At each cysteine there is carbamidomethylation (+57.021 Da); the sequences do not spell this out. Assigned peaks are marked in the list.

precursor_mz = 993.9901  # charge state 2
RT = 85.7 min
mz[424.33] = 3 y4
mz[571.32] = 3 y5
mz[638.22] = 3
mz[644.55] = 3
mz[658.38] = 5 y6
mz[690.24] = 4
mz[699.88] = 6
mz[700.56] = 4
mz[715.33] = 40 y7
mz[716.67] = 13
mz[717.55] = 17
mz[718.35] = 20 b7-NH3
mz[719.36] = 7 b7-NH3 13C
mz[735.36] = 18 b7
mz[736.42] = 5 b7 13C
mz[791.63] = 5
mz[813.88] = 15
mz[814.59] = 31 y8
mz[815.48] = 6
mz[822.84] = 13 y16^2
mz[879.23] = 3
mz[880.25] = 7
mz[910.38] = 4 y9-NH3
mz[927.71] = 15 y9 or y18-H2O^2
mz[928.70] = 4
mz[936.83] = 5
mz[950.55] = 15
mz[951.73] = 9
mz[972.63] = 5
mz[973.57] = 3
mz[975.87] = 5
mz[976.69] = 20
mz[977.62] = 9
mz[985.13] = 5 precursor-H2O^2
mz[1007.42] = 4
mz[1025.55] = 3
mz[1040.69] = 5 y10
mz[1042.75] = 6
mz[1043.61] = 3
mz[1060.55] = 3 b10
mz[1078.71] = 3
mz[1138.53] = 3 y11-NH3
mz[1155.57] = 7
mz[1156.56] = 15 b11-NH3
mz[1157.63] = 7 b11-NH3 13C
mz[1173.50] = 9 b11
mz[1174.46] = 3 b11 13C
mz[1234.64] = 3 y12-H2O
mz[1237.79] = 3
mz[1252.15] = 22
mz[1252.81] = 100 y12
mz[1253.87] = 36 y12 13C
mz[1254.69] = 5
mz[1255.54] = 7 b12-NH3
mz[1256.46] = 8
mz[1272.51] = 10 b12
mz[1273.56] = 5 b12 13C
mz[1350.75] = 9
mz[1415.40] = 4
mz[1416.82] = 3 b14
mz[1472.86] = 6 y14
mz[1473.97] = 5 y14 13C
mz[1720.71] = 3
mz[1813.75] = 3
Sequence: DLDGNGYPDLIVGSFGVDK(+6.02) (99%)
Modifications: a heavy SILAC label on K19; Precursor mass error: -1.1 ppm; Intensity explained: 62%; Backbone bonds with an ion: 10 of 18; Protein match: Integrin alpha-5 (Itga5, P11688); Species: Mus musculus; Measured neutral mass: 1985.966 Da; Residues whose order the peaks leave open: D1-D3, G4-N5, G6-Y7, P8-D9, G16-K19

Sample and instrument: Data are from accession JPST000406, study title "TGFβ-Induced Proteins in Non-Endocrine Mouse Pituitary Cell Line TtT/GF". The material is from Mus musculus. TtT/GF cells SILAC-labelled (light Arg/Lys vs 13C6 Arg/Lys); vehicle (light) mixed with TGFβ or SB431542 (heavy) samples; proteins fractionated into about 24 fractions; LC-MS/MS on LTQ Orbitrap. The sample: strain: TtT/GF; material: cultured cells; silac mix: vehicle (light) and TGFβ (heavy); fraction: fraction 1. Proteins were cut into peptides with trypsin. Run on LTQ Orbitrap. Low-resolution MS/MS; allow 0.5 m/z on fragment masses.